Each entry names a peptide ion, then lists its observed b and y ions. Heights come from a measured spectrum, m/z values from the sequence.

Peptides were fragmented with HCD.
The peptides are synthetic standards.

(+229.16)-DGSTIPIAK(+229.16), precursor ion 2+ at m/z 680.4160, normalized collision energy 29
  (345.197 11) b1
  (376.276 15) y1
  (402.219 3) b2
  (447.313 13) y2
  (489.251 6) b3
  (560.397 1) y3
  (590.298 21) b4
  (657.450 100) y4
  (703.382 74) b5
  (770.534 6) y5
  (871.581 6) y6
  (913.519 8) b7
  (958.613 1) y7
  (984.556 8) b8
  (1015.635 11) y8

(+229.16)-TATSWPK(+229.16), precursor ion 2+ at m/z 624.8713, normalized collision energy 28
  (331.218 27) b1
  (376.276 39) y1
  (402.255 23) b2
  (473.328 100) y2
  (503.303 21) b3
  (590.335 31) b4
  (659.408 19) y3
  (746.440 14) y4
  (776.414 33) b5
  (847.488 13) y5
  (918.525 14) y6

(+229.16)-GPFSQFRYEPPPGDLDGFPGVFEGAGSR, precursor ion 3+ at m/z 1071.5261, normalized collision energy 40
  (175.119 21) y1
  (262.151 4) y2
  (287.192 23) b1
  (319.172 4) y3
  (384.244 2) b2
  (390.210 4) y4
  (447.231 49) y5
  (488.746 1) y10++
  (525.290 30) b7++
  (531.313 15) b3
  (576.274 7) y6
  (606.822 6) b8++
  (618.345 12) b4
  (671.343 43) b9++
  (719.869 23) b10++
  (723.342 15) y7
  (746.403 30) b5
  (768.396 11) b11++
  (822.410 6) y8
  (839.397 2) y17++
  (845.433 2) b13++
  (879.432 14) y9
  (887.923 9) y18++
  (893.472 12) b6
  (902.946 29) b14++
  (936.450 3) y19++
  (976.485 56) y10
  (1017.002 18) b16++
  (1045.513 11) b17++
  (1049.573 5) b7
  (1119.047 4) b18++
  (1123.553 6) y11
  (1160.553 2) y22++
  (1180.575 100) y12
  (1196.084 2) b20++
  (1212.636 3) b8
  (1295.601 8) y13
  (1341.679 17) b9
  (1408.686 18) y14
  (1438.732 2) b10
  (1580.734 3) y16
  (1677.787 6) y17
  (1774.839 3) y18
  (1804.886 3) b14
  (1871.892 5) y19